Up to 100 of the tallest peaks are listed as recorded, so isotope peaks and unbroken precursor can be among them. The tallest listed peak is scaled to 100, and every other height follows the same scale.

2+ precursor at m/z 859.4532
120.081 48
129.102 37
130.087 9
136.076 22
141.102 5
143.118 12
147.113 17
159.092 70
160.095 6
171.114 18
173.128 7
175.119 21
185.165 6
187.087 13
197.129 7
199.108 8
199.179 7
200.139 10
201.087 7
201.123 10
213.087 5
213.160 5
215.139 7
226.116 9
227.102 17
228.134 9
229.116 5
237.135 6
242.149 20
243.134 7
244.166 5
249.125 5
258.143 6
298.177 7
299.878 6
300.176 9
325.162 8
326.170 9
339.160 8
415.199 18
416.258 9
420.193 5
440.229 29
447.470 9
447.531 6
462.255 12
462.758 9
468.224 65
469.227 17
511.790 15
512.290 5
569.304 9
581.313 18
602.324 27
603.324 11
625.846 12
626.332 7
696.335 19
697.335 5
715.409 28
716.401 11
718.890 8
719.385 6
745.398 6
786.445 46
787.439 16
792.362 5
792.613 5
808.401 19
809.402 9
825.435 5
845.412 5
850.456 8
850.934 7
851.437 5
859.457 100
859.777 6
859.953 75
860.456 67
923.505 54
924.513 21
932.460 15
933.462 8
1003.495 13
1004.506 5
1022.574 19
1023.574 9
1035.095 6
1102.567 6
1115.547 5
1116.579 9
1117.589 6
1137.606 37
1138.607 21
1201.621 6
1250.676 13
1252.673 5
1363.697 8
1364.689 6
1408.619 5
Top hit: [Gln->pyro-Glu]-QGLWLDVHALGELQR
Chance of being right: 99%
Close rivals: none close
Mods: cyclisation to pyroglutamate on the N-terminus; Molecular formula: C78H120N22O22; Precursor mass error: -1.7 ppm; Matched intensity: 68%; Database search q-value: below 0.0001; Source protein: Alanine--tRNA ligase, mitochondrial (AARS2, Q5JTZ9); Order taken from the database: Q1-L3, G11-E12, L13-Q14
Interpreted peaks: 143.118 (int. GL-CO), 159.092 (immonium W), 160.095 (immonium W 13C), 171.114 (int. GL), 175.119 (y1), 201.123 (int. LD-CO), 215.139 (int. EL-CO), 229.116 (int. LD), 237.135 (int. VH), 242.149 (int. LQ), 243.134 (int. EL), 415.199 (int. WLD), 416.258 (y3), 440.229 (a4), 462.255 (y8^2+), 462.758 (y8^2+ 13C), 468.224 (b4), 469.227 (b4 13C), 511.790 (y9^2+), 512.290 (y9^2+ 13C), 569.304 (y10^2+), 581.313 (b5), 602.324 (y5), 603.324 (y5 13C), 625.846 (y11^2+), 696.335 (b6), 697.335 (b6 13C), 715.409 (y6), 718.890 (y12^2+), 786.445 (y7), 850.456 (parent-H2O^2+), 850.934 (parent-NH3^2+), 851.437 (parent-NH3^2+ 13C), 859.457 (parent^2+), 859.953 (parent^2+ 13C), 860.456 (parent^2+ 13C2), 923.505 (y8), 924.513 (y8 13C), 932.460 (b8), 933.462 (b8 13C), 1003.495 (b9), 1004.506 (b9 13C), 1022.574 (y9), 1023.574 (y9 13C), 1116.579 (b10), 1117.589 (b10 13C), 1137.606 (y10), 1138.607 (y10 13C), 1250.676 (y11)

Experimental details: Organism: Homo sapiens. Experimental condition: strain: HEK293; material: cell lysate; extract: GFP-Trap affinity pull-down. Protein cleavage by trypsin. The spectra come from Q Exactive HF-X, and fragmentation was by HCD.